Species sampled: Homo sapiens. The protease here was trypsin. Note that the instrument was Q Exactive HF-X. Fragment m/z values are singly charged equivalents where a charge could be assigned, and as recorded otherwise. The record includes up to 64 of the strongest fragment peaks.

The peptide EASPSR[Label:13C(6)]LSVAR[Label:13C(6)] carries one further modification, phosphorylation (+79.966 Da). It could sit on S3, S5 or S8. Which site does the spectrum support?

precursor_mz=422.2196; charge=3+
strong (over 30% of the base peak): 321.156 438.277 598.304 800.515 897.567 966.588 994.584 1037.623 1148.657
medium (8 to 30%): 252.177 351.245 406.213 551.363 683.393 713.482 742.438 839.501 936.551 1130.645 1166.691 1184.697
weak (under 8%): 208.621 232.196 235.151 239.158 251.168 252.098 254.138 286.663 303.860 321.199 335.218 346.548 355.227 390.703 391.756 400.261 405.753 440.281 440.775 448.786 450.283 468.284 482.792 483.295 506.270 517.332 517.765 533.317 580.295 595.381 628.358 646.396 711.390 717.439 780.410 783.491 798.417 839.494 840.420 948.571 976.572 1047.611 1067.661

The evidence from y7+ at 800.515 and y8+ at 897.567 fits S3 and not S5. With the modification on S3 there is a fit to y4+ at 438.277, y7+ at 800.515 and y8+ at 897.567; with it on S8 there is not. The residue carrying it is S3: EAS[Phospho]PSR[Label:13C(6)]LSVAR[Label:13C(6)].

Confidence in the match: strong
Peaks accounted for: 252.177 is y2+, 351.245 is y3+, 438.277 is y4+, 551.363 is y5+, 713.482 is y6+, 800.515 is y7+, 897.567 is y8+, 235.151 is y2-NH3+, 783.491 is y7-NH3+, 391.756 is y7-H2O++, 440.281 is y8-H2O++, 440.775 is y8-NH3++, 966.588 is y9-H3PO4+, 1037.623 is y10-H3PO4+, 646.396 is internal PSR[Label:13C(6)]LSV